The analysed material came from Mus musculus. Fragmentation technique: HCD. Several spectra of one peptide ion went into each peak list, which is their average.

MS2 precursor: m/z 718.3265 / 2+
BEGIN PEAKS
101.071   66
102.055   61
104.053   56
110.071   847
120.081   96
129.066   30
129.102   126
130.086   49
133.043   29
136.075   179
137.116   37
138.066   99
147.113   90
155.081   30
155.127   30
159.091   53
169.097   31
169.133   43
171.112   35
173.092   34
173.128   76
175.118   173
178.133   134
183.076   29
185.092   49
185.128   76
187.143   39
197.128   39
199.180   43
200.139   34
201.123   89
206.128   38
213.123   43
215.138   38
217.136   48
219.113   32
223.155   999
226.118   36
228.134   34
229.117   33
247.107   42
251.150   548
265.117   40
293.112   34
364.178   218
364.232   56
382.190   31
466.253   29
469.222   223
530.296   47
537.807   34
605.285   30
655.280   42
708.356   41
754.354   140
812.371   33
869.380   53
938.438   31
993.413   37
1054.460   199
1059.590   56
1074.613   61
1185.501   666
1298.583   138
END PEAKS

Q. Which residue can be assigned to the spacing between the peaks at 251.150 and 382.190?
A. gap=131.040; residue=methionine (M); residue mass=131.040

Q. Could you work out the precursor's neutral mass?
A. A neutral mass of 1434.638 Da follows from (m/z − 1.00728) × 2.

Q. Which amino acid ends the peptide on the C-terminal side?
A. Arginine (R)

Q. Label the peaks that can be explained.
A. 101.071 [imm(Q)], 104.053 [imm(M)], 110.071 [imm(H)], 136.075 [imm(Y)], 171.112 [internal VA], 175.118 [y1], 223.155 [a2], 251.150 [b2], 364.178 [b3-H2O], 382.190 [b3], 469.222 [y3], 655.280 [y5], 754.354 [y6], 869.380 [y7], 1054.460 [y9], 1185.501 [y10], 1298.583 [y11]

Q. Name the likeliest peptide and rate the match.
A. HIMGQDVADYMR
Posterior probability: 99%

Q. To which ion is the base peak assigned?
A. The peak at m/z 223.155 is assigned to a2, which represents the first 2 residues (HI), charge 1+, minus CO.

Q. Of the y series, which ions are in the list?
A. y1, y3, y5, y6, y7, y9, y10 and y11.

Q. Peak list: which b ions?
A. b2 and b3.

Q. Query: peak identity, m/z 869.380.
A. m/z 869.380 = y7; the last 7 residues (DVADYMR), charge 1+.